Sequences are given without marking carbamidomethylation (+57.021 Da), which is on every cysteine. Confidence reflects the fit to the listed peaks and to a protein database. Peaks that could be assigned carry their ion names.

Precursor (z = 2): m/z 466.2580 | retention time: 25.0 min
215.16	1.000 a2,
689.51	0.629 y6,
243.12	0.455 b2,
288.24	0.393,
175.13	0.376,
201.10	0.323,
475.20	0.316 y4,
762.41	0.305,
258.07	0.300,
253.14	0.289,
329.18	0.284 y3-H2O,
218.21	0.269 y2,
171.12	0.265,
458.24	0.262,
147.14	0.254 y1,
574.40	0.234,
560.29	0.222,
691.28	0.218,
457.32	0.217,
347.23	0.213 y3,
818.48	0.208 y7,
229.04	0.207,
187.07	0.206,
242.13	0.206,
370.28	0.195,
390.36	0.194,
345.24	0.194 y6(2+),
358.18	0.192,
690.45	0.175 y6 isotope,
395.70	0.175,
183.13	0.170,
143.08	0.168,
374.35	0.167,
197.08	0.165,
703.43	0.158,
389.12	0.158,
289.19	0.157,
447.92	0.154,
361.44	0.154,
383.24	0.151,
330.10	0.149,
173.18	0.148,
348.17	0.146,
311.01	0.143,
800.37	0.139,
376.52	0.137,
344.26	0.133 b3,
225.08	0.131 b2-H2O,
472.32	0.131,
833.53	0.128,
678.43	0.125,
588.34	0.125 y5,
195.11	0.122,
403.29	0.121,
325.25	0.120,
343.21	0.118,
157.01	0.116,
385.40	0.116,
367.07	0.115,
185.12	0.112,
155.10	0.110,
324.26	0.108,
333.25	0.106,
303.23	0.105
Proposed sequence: LETLQEAK
Conf.: secure, 99%
Modified residues: none
Theoretical neutral mass: 930.5022 Da
Explained intensity: 33%
Backbone bonds with an ion: 7 of 7
Protein: Protein Shroom3 (SHROOM3, Q8TF72)
Position in protein: 1794-1801
Species: Homo sapiens

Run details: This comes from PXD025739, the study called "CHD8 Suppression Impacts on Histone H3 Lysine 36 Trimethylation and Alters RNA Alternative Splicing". Sample from Homo sapiens. Conditions of this sample: strain: iPSC-derived neural progenitor line GM8330-8; material: nuclear fraction; treatment: CHD8 immunoprecipitation (antibody NB100-60418, C-terminal); extract: co-immunoprecipitate, in-gel trypsin digest. Proteins were proteolysed with trypsin. Recorded with HCD fragmentation (instrument: Orbitrap Fusion). Low-resolution MS/MS; allow 0.5 m/z on fragment masses.